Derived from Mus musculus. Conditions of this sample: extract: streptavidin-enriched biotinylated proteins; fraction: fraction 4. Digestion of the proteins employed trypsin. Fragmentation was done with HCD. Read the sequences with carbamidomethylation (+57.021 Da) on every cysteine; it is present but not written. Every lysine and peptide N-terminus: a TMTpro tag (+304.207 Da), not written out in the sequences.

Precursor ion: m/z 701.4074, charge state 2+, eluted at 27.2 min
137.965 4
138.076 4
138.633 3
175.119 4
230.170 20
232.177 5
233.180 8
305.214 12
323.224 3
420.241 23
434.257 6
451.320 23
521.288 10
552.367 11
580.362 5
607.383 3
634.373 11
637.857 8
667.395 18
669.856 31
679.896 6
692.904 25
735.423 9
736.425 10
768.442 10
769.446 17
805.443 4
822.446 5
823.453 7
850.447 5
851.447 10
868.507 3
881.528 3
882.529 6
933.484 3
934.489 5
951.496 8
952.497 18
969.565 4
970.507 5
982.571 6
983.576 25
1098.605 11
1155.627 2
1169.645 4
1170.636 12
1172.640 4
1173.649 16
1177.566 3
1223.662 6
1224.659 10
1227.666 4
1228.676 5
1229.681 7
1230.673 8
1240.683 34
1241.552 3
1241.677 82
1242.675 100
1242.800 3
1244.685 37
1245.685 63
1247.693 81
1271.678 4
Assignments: 451.320: y1 +K | 580.362: y2 +E | 667.395: y3 +S | 768.442: y4 +T | 881.528: y5 +L | 982.571: y6 +T | 420.241: b1 +D | 521.288: b2 +T | 634.373: b3 +L | 735.423: b4 +T | 822.446: b5 +S | 951.496: b6 +E | 933.484: b6-H2O | 305.214: tag ion
Call: DTLTSEK [99%]
Chemical formula: C48[13C]14H106N10[15N]4O21
Theoretical neutral mass: 1400.8008 Da
Precursor mass error: -0.4 ppm
Explained intensity: 16%
Measured neutral mass: 1400.800 Da